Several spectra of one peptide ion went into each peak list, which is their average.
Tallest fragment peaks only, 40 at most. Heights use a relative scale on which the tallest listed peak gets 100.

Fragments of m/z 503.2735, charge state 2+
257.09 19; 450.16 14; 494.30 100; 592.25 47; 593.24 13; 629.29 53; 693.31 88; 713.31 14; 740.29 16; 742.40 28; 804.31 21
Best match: QAITAM[+15.9949]VQK
Probability correct: 90%
Other candidates: none in contention
Molecular formula: C42H76N12O14S
Monoisotopic mass: 1004.5325 Da
Share of listed intensity explained: 68%
Bond coverage: 2 of 8
Residues whose order the peaks leave open: Q1-I3, A5-K9
Peak assignments: 257.09 [y2-H2O] | 494.30 [parent-H2O++] | 592.25 [y5] | 593.24 [y5 13C] | 693.31 [y6] | 713.31 [b7-H2O]

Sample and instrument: organism=Zea mays. Fragmentation was done with HCD. Fragment m/z values are accurate only to about 0.5.